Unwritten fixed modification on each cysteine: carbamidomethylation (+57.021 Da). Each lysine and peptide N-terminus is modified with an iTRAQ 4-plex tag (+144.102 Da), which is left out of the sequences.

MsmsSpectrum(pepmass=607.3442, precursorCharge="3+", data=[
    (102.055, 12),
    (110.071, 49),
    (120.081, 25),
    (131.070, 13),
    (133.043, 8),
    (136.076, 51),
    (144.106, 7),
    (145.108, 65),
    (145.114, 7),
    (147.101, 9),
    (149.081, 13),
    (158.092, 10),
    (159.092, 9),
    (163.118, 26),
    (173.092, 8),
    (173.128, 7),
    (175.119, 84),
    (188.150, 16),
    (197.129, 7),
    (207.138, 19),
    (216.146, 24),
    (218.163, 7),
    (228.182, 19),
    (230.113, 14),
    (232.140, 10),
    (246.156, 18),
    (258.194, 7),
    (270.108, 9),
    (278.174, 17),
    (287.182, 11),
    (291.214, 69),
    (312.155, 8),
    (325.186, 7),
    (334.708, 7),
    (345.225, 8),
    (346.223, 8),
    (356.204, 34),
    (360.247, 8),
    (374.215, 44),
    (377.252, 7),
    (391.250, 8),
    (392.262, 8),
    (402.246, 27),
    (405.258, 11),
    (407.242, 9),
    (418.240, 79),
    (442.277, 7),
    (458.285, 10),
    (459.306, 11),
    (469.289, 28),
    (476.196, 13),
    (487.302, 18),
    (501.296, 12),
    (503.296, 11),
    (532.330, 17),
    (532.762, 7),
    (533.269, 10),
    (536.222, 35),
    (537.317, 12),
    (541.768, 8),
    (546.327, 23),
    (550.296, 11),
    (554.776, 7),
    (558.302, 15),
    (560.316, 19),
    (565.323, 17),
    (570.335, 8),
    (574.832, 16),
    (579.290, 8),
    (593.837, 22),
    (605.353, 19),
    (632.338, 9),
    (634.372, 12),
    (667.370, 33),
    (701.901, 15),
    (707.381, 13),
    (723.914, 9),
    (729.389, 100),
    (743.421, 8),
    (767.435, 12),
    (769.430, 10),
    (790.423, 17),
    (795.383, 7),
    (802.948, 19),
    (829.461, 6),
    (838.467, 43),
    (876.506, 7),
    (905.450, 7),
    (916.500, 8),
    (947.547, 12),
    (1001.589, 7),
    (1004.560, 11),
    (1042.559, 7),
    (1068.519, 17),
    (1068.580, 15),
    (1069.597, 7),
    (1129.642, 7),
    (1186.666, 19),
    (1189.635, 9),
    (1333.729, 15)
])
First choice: AASIFGGAKPVDTAAR
Confidence in the match: almost certain
Modifications: only the fixed ones
Molecular formula: C75[13C]6H134N22[15N]2O23
Precursor error: -4.8 ppm
Intensity explained: 50%
Bond coverage: 13 of 15
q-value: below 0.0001
Protein match: Eukaryotic translation initiation factor 4B (Eif4b, Q8BGD9)
Residues: 357-372
Species: Mus musculus
Fragment annotation: imm. F = 120.081, whole tag = 145.108, y1-NH3 = 158.092, internal TA = 173.092, y1 = 175.119, a1 = 188.150, internal PV = 197.129, b1 = 216.146, y2 = 246.156, b2 = 287.182, internal PVD = 312.155, a3 = 346.223, b3-H2O = 356.204, b3 = 374.215, y4 = 418.240, internal GGAK = 458.285, a4 = 459.306, b4-H2O = 469.289, b4 = 487.302, y8++ = 501.296, y5 = 533.269, b9-H2O++ = 537.317, b9++ = 546.327, y10++ = 565.323, y11++ = 593.837, y6 = 632.338, b5 = 634.372, y12++ = 667.370, b12++ = 701.901, y13++ = 723.914, y7 = 729.389, b13-H2O++ = 743.421, y14++ = 767.435, y15++ = 802.948, y8 = 1001.589, y10 = 1129.642, y11 = 1186.666, y12 = 1333.729

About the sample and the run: Organism: Mus musculus. Sample details: material: sperm; itraq mix: Cmtm4 knockout and wild type. Peptides were produced with trypsin as the protease. Which instrument? Q Exactive.